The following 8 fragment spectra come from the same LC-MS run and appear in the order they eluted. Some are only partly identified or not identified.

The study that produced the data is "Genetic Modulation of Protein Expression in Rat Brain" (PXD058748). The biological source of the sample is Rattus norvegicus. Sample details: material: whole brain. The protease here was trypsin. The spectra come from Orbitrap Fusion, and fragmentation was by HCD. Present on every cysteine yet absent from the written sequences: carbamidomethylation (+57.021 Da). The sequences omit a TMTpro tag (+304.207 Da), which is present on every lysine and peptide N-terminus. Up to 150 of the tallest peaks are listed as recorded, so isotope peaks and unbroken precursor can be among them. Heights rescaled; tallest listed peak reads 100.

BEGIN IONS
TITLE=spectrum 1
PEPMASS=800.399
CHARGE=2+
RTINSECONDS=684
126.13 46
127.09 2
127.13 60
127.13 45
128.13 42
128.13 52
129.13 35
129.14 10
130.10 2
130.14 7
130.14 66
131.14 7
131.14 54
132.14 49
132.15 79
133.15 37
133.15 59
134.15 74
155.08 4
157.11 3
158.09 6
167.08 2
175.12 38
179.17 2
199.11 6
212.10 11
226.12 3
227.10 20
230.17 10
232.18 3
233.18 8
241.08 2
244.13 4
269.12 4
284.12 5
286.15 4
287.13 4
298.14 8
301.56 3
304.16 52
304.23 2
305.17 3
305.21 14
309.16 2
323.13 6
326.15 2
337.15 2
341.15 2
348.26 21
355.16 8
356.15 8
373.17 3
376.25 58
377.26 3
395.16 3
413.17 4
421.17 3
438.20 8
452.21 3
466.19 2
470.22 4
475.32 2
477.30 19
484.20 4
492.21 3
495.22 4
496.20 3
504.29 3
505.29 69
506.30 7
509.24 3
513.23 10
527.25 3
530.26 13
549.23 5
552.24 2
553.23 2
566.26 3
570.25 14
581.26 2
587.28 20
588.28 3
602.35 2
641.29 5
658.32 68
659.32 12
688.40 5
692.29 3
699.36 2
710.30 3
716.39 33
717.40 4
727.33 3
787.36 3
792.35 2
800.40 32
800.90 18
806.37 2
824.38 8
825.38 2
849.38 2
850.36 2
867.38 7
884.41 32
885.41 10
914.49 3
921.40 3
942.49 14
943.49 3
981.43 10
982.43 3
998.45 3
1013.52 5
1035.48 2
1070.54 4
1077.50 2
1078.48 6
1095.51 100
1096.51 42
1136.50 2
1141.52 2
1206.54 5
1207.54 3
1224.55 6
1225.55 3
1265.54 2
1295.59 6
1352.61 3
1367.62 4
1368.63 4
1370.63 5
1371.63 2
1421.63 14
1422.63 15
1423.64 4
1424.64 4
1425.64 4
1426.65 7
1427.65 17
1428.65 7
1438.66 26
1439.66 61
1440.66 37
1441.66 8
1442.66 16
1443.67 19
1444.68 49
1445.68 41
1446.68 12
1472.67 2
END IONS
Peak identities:
126.13,reporter ion
127.09,int. GP-28
127.13,reporter ion
127.13,reporter ion
128.13,reporter ion
128.13,reporter ion
129.13,reporter ion
129.14,reporter ion
130.14,reporter ion
130.14,reporter ion
131.14,reporter ion
131.14,reporter ion
132.14,reporter ion
132.15,reporter ion
133.15,reporter ion
133.15,reporter ion
134.15,reporter ion
155.08,int. GP
157.11,y1-18
158.09,y1-17
175.12,y1
199.11,int. EP-28
212.10,int. PN
226.12,int. AGP
227.10,int. EP
284.12,int. GPE
286.15,y2-18
287.13,y2-17
298.14,int. PEA
304.16,y2
305.17,y2 isotope
305.21,whole tag
309.16,int. PNP
323.13,int. EPN-18
341.15,int. EPN
348.26,a1
355.16,int. PEAG
356.15,int. PEE
376.25,b1
377.26,b1 isotope
413.17,int. GPEE
438.20,int. EPNP
452.21,int. PEAGP
477.30,a2
505.29,b2
506.30,b2 isotope
509.24,int. PNPEA
513.23,y4-17
530.26,y4
566.26,int. PNPEAG
570.25,y5-17
581.26,int. PEAGPE
587.28,y5
588.28,y5 isotope
602.35,b3
641.29,y6-17
658.32,y6
659.32,y6 isotope
688.40,a4
699.36,b4-17
716.39,b4
717.40,b4 isotope
787.36,y7
800.40,precursor^2
800.90,precursor^2 isotope
867.38,y8-17
884.41,y8
885.41,y8 isotope
914.49,a6
942.49,b6
943.49,b6 isotope
981.43,y9-17
982.43,y9-17 isotope
998.45,y9
1013.52,b7
1070.54,b8
1077.50,y10-18
1078.48,y10-17
1095.51,y10
1096.51,y10 isotope
1206.54,y11-18
1207.54,y11-18 isotope
1224.55,y11
1225.55,y11 isotope
Best hit: AEPNPEAGPEER, firm, 99%

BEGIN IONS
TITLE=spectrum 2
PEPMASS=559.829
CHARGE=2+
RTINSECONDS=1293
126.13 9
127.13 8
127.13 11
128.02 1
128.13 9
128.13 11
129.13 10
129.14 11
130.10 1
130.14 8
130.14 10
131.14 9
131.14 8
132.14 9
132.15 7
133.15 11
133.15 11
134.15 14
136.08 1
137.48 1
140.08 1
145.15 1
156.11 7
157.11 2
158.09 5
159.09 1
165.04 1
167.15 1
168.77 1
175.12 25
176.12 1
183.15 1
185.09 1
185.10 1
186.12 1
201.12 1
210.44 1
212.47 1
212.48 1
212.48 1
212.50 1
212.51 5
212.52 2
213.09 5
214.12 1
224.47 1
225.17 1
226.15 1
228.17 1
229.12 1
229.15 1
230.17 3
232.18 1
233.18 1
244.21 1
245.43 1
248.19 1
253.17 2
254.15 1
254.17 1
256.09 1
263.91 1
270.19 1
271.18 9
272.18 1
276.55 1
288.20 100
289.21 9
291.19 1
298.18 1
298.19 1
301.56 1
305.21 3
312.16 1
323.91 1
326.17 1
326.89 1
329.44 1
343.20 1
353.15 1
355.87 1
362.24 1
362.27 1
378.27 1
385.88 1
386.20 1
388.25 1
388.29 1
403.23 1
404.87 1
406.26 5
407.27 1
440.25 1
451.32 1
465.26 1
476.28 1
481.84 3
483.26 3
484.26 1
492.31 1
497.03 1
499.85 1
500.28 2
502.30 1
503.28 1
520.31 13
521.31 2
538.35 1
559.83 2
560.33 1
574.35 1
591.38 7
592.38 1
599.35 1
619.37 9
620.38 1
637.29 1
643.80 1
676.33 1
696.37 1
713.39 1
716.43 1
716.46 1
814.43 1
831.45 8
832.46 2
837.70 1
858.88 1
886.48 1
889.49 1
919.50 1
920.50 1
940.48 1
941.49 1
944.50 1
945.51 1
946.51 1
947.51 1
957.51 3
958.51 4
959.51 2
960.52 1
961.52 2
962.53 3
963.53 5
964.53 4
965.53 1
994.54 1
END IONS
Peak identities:
126.13,reporter ion
127.13,reporter ion
127.13,reporter ion
128.13,reporter ion
128.13,reporter ion
129.13,reporter ion
129.14,reporter ion
130.14,reporter ion
130.14,reporter ion
131.14,reporter ion
131.14,reporter ion
132.14,reporter ion
132.15,reporter ion
133.15,reporter ion
133.15,reporter ion
134.15,reporter ion
157.11,y1-18
158.09,y1-17
175.12,y1
176.12,y1 isotope
185.09,int. PD-28
186.12,int. NV-28
201.12,int. DI-28
213.09,int. PD
214.12,int. NV
229.12,int. DI
270.19,y2-18
271.18,y2-17
272.18,y2-17 isotope
288.20,y2
289.21,y2 isotope
305.21,whole tag
312.16,int. VPD
326.17,int. PDI
378.27,a1
386.20,y3-17
403.23,y3
406.26,b1
407.27,b1 isotope
483.26,y4-17
484.26,y4-17 isotope
492.31,a2
500.28,y4
502.30,b2-18
503.28,b2-17
520.31,b2
521.31,b2 isotope
559.83,precursor^2
560.33,precursor^2 isotope
591.38,a3
592.38,a3 isotope
599.35,y5
619.37,b3
620.38,b3 isotope
696.37,y6-17
713.39,y6
716.43,b4
814.43,b5-17
831.45,b5
832.46,b5 isotope
Best hit: TNVPDIR, firm, 98%

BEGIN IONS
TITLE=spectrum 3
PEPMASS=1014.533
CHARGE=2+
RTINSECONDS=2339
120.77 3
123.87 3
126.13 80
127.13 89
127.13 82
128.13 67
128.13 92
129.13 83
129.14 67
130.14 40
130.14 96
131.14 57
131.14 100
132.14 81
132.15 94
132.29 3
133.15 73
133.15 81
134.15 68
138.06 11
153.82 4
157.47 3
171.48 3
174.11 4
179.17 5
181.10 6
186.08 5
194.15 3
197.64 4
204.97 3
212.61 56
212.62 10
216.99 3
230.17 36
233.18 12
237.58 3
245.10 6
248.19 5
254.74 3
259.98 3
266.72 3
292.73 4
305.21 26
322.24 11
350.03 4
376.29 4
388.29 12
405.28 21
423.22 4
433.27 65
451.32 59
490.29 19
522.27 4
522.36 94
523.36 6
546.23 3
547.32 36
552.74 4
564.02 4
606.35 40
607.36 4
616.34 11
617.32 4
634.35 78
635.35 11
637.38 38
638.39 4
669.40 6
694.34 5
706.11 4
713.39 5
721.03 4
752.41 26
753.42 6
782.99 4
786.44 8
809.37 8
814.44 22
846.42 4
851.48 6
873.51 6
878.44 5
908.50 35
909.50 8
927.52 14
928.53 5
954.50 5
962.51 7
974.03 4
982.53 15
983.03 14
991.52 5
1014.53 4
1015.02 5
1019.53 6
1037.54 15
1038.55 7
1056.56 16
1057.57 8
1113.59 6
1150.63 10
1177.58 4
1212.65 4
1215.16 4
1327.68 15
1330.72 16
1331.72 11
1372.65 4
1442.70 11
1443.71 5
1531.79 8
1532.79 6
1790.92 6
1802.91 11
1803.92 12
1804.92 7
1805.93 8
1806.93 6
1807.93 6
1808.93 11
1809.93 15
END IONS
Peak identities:
126.13,reporter ion
127.13,reporter ion
127.13,reporter ion
128.13,reporter ion
128.13,reporter ion
129.13,reporter ion
129.14,reporter ion
130.14,reporter ion
130.14,reporter ion
131.14,reporter ion
131.14,reporter ion
132.14,reporter ion
132.15,reporter ion
133.15,reporter ion
133.15,reporter ion
134.15,reporter ion
245.10,int. PM[Oxidation]
305.21,whole tag
405.28,a1
433.27,b1
451.32,y1
490.29,b2
522.36,y2
523.36,y2 isotope
547.32,b3
606.35,a4
607.36,a4 isotope
616.34,b4-18
617.32,b4-17
634.35,b4
635.35,b4 isotope
637.38,y3
638.39,y3 isotope
713.39,b5-18
752.41,y4
753.42,y4 isotope
814.44,b6-64
851.48,y5
878.44,b6
908.50,y6
909.50,y6 isotope
927.52,b7-64
928.53,b7-64 isotope
982.53,precursor-64^2
983.03,precursor-64^2 isotope
991.52,b7
1014.53,precursor^2
1015.02,precursor^2 isotope
1019.53,y7-18
1037.54,y7
1038.55,y7 isotope
1056.56,b8-64
1057.57,b8-64 isotope
1113.59,b9-64
1150.63,y8
1177.58,b9
1212.65,b10-64
1327.68,b11-64
1330.72,y10-64
1331.72,y10-64 isotope
1442.70,b12-64
1443.71,b12-64 isotope
1531.79,y13-64
1532.79,y13-64 isotope
Best hit: QGGSPM[Oxidation]IEGVDDAK, firm, 99%

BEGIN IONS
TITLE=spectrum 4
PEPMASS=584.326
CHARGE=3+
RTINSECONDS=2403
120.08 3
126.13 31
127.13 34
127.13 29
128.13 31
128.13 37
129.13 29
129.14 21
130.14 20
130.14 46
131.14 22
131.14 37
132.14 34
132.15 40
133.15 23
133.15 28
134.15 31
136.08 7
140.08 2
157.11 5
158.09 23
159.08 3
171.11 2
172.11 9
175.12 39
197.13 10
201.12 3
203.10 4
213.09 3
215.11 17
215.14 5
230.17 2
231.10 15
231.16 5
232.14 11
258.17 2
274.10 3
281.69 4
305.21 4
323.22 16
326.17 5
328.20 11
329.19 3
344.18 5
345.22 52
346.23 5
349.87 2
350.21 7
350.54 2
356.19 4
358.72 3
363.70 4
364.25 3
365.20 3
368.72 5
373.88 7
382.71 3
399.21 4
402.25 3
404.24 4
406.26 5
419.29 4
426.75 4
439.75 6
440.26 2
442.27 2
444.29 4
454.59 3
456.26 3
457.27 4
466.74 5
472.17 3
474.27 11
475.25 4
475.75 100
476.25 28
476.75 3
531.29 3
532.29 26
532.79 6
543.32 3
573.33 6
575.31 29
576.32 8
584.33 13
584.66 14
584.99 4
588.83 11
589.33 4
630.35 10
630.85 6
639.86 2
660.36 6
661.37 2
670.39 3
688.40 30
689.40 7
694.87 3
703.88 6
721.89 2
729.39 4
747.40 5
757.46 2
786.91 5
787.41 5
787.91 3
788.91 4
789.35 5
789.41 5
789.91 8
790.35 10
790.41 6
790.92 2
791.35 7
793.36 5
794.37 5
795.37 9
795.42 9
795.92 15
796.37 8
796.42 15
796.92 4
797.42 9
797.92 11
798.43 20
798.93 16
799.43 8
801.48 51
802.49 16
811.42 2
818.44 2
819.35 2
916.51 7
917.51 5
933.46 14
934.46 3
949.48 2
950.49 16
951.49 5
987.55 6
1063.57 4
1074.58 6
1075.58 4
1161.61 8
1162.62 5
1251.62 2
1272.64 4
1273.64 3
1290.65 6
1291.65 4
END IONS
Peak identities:
126.13,reporter ion
127.13,reporter ion
127.13,reporter ion
128.13,reporter ion
128.13,reporter ion
129.13,reporter ion
129.14,reporter ion
130.14,reporter ion
130.14,reporter ion
131.14,reporter ion
131.14,reporter ion
132.14,reporter ion
132.15,reporter ion
133.15,reporter ion
133.15,reporter ion
134.15,reporter ion
157.11,y1-18
158.09,y1-17
159.08,int. SA
171.11,int. IG
175.12,y1
197.13,int. LT-18
203.10,int. TE-28
213.09,int. TE-18
215.11,y2-17
215.14,int. LT
231.10,int. TE
231.16,b1^2
232.14,y2
274.10,int. SAD
305.21,whole tag
326.17,int. LTE-18
328.20,y3-17
344.18,int. LTE
345.22,y3
346.23,y3 isotope
382.71,b4^2
456.26,y4-18
457.27,int. ILTE
466.74,b6-18^2
474.27,y4
475.75,b6^2
476.25,b6^2 isotope
476.75,b6^2 2nd isotope
532.29,b7^2
532.79,b7^2 isotope
573.33,b2-17
575.31,y5
576.32,y5 isotope
584.33,precursor^3
584.66,precursor^3 isotope
584.99,precursor^3 2nd isotope
588.83,b8^2
589.33,b8^2 isotope
630.35,b9-18^2
630.85,b9-18^2 isotope
660.36,b3-17
661.37,b3-17 isotope
670.39,y6-18
688.40,y6
689.40,y6 isotope
694.87,b10-18^2
703.88,b10^2
747.40,b4-17
801.48,y7
802.49,y7 isotope
818.44,b5-17
916.51,y8
917.51,y8 isotope
933.46,b6-17
934.46,b6-17 isotope
950.49,b6
951.49,b6 isotope
987.55,y9
1063.57,b7
1074.58,y10
1075.58,y10 isotope
1161.61,y11
1162.62,y11 isotope
1272.64,y12-18
1273.64,y12-18 isotope
1290.65,y12
1291.65,y12 isotope
Best hit: RESSADILTEIGR, firm, 99%

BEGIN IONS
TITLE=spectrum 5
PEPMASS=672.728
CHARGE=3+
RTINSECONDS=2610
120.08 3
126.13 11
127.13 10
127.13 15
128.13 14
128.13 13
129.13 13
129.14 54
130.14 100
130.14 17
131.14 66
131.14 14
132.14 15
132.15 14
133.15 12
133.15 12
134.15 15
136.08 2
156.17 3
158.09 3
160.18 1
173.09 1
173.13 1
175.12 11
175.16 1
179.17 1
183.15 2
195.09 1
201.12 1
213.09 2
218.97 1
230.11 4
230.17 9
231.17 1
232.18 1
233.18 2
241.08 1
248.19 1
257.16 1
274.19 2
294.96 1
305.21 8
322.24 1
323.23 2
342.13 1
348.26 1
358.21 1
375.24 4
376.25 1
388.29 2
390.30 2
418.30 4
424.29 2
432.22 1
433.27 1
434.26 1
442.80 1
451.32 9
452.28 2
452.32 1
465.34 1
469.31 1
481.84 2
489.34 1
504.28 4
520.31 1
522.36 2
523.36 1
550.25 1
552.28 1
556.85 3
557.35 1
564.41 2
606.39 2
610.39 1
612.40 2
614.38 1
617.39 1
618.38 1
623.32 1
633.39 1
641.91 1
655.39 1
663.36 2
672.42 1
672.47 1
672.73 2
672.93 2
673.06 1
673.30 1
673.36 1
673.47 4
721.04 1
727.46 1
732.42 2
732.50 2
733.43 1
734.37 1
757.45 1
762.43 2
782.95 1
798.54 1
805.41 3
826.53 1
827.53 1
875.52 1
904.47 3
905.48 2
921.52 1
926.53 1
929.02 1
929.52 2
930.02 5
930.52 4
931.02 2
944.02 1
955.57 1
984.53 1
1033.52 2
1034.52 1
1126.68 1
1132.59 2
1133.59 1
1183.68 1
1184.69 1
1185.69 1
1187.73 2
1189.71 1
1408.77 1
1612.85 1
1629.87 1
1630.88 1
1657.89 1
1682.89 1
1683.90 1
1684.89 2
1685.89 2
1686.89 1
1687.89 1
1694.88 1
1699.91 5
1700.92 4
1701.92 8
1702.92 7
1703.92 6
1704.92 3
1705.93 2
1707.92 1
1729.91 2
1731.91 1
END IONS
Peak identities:
120.08,imm. F
126.13,reporter ion
127.13,reporter ion
127.13,reporter ion
128.13,reporter ion
128.13,reporter ion
129.13,reporter ion
129.14,reporter ion
130.14,reporter ion
130.14,reporter ion
131.14,reporter ion
131.14,reporter ion
132.14,reporter ion
132.15,reporter ion
133.15,reporter ion
133.15,reporter ion
134.15,reporter ion
158.09,y1-17
175.12,y1
257.16,y2-17
274.19,y2
305.21,whole tag
358.21,y3-17
375.24,y3
424.29,a1
442.80,b2^2
452.28,b1
504.28,y4
556.85,b4^2
557.35,b4^2 isotope
606.39,b5^2
633.39,b6-17^2
641.91,b6^2
672.73,precursor^3
673.06,precursor^3 isotope
734.37,y6
782.95,y11^2
805.41,y7
904.47,y8
905.48,y8 isotope
1033.52,y9
1034.52,y9 isotope
1132.59,y10
1133.59,y10 isotope
Best hit: FKVEVATEETVR, firm, 99%

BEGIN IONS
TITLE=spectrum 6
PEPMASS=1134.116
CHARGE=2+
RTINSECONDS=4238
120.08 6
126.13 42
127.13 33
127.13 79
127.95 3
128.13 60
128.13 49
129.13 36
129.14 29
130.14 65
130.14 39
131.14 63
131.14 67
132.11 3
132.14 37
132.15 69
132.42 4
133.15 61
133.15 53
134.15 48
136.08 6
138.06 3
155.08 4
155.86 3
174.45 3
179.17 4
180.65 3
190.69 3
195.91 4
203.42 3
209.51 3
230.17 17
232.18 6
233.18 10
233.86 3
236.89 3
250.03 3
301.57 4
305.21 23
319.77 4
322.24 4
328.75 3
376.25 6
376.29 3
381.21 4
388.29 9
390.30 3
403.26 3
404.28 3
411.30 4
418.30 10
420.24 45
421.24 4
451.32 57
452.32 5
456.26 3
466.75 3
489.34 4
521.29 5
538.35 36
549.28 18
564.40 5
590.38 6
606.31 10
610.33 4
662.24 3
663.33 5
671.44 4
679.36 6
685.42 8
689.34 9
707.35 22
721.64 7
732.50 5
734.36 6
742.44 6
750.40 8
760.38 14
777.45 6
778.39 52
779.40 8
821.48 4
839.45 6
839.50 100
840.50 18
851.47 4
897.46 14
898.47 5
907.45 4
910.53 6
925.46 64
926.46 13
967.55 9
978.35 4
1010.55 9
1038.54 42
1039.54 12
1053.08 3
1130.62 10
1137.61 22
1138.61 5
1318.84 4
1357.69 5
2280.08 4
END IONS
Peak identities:
120.08,imm. F
126.13,reporter ion
127.13,reporter ion
127.13,reporter ion
128.13,reporter ion
128.13,reporter ion
129.13,reporter ion
129.14,reporter ion
130.14,reporter ion
130.14,reporter ion
131.14,reporter ion
131.14,reporter ion
132.14,reporter ion
132.15,reporter ion
133.15,reporter ion
133.15,reporter ion
134.15,reporter ion
136.08,imm. Y
155.08,int. PG
305.21,whole tag
420.24,b1
421.24,b1 isotope
451.32,y1
452.32,y1 isotope
521.29,a2
538.35,y2
549.28,b2
606.31,b3
679.36,a4
685.42,y3
689.34,b4-18
707.35,b4
742.44,y4
750.40,a5
760.38,b5-18
778.39,b5
779.40,b5 isotope
821.48,y5-18
839.50,y5
840.50,y5 isotope
851.47,y14-17^2
897.46,a6
898.47,a6 isotope
907.45,b6-18
910.53,y6
925.46,b6
926.46,b6 isotope
967.55,y7
1010.55,a7
1038.54,b7
1039.54,b7 isotope
1130.62,y8
1137.61,b8
1138.61,b8 isotope
1357.69,b10
Best hit: DEGTAFLVYGAPGFSK, firm, 99%

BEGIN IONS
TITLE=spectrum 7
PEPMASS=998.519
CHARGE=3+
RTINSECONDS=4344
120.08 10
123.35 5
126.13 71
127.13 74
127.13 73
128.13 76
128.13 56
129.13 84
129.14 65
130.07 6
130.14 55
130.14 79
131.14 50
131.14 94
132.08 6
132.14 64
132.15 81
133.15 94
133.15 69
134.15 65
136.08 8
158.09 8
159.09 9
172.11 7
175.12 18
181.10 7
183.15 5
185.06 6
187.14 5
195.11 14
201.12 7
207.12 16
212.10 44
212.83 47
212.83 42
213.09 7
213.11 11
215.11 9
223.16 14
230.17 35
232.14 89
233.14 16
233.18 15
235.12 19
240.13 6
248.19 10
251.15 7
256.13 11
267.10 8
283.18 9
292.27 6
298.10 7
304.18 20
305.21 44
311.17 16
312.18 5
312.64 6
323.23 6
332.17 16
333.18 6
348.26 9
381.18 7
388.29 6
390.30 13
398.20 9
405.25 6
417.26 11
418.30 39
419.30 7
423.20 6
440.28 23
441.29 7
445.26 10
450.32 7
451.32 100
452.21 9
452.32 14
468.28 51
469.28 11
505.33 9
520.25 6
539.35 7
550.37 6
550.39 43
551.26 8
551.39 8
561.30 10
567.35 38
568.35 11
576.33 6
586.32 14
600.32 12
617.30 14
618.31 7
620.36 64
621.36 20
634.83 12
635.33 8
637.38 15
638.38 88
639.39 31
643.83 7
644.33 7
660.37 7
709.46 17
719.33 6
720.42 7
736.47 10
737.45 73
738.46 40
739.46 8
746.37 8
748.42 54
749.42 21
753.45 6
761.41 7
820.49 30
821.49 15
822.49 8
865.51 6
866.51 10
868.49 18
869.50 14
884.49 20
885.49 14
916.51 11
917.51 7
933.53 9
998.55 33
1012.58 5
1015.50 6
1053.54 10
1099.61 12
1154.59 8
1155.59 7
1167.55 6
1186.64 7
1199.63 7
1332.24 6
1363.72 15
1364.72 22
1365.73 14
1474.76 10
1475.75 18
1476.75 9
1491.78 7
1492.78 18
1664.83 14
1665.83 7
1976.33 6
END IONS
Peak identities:
120.08,imm. F
126.13,reporter ion
127.13,reporter ion
127.13,reporter ion
128.13,reporter ion
128.13,reporter ion
129.13,reporter ion
129.14,reporter ion
130.14,reporter ion
130.14,reporter ion
131.14,reporter ion
131.14,reporter ion
132.14,reporter ion
132.15,reporter ion
133.15,reporter ion
133.15,reporter ion
134.15,reporter ion
159.09,imm. W
305.21,whole tag
311.17,int. PNV
312.18,int. PNV isotope
390.30,a1
398.20,int. PNVS
418.30,b1
419.30,b1 isotope
451.32,y1
452.32,y1 isotope
505.33,b2
550.39,y2
551.39,y2 isotope
620.36,b3
621.36,b3 isotope
720.42,a4
736.47,y3
748.42,b4
749.42,b4 isotope
865.51,y4
916.51,b6
917.51,b6 isotope
1012.58,y5
1099.61,y6
1186.64,y7
1199.63,b9-64
Best hit: LSDQPAM[Oxidation]EASFPNVSSFEWVK, good, 90%

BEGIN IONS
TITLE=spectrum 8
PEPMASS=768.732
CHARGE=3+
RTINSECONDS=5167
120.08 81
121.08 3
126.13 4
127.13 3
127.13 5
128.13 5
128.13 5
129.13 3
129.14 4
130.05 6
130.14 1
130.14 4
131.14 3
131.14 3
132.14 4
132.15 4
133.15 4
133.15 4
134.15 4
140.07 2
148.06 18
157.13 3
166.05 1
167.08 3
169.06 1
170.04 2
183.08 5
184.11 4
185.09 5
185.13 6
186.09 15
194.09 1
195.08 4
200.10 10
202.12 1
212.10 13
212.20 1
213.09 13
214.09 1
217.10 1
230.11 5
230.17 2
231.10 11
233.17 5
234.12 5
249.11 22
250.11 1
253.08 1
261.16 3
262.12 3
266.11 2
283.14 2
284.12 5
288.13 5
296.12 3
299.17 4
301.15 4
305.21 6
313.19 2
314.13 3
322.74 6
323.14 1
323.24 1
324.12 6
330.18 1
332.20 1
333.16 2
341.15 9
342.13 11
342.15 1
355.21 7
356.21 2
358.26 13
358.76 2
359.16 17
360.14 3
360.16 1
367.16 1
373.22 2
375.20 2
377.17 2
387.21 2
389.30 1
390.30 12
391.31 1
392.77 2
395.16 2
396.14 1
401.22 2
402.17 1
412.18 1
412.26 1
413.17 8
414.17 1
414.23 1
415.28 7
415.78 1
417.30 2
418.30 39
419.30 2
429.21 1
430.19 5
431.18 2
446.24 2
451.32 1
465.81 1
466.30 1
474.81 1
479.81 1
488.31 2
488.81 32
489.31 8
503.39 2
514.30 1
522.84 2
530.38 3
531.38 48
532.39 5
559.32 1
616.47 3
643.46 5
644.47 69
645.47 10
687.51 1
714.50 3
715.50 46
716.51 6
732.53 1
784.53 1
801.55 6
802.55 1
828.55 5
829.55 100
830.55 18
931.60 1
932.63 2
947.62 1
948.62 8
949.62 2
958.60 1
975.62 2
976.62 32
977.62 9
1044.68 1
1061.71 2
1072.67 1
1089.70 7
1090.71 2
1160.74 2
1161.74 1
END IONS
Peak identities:
126.13,reporter ion
127.13,reporter ion
127.13,reporter ion
128.13,reporter ion
128.13,reporter ion
129.13,reporter ion
129.14,reporter ion
130.14,reporter ion
130.14,reporter ion
131.14,reporter ion
131.14,reporter ion
132.14,reporter ion
132.15,reporter ion
133.15,reporter ion
133.15,reporter ion
134.15,reporter ion
305.21,whole tag
375.20,y3
390.30,a1
391.31,a1 isotope
418.30,b1
419.30,b1 isotope
503.39,a2
531.38,b2
532.39,b2 isotope
616.47,a3
644.47,b3
645.47,b3 isotope
687.51,a4
715.50,b4
716.51,b4 isotope
975.62,b6
Best hit: LLLAIM[Oxidation]ESRHDSENAER, fair, 70%; or LLLALM[Oxidation]ESRHDSENAER, speculative, 20%
The sequence fits with Ile and with Leu.